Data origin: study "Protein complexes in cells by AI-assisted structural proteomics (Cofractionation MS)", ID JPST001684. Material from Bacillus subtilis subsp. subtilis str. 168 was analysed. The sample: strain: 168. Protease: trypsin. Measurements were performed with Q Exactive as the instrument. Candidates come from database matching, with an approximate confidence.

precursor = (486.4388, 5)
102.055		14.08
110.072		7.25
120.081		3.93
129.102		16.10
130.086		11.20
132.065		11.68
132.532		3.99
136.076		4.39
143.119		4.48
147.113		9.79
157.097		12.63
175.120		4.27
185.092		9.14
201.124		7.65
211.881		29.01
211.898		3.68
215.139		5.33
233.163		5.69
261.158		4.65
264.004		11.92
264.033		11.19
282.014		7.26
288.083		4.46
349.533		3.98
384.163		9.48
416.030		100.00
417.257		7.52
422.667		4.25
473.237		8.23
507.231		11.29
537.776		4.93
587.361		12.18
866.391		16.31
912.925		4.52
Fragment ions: 147.11 (y1 +K) | 417.26 (y3 +NR) | 587.36 (y5 +GL) | 473.24 (y9++) | 384.16 (b7++) | 866.39 (b8 +V) | 507.23 (b9++ +F) | 129.10 (y1-H2O) | 130.09 (y1-NH3) | 288.08 (int. DDG) | 102.06 (E immonium) | 110.07 (H immonium) | 120.08 (F immonium) | 136.08 (Y immonium)
Peptide call: AYHSGNHVFIEVEDDGAGLNRK (0.90)
PTMs: none
Molecular formula: C105H158N32O35
Monoisotopic mass: 2427.1567 Da
Mass error: +0.4 ppm
Intensity explained: 35%
Protein match: Chemotaxis protein CheA (cheA, P29072)
Order taken from the database: A1-H7, I10-E13, D14-A17, G18-L19, N20-R21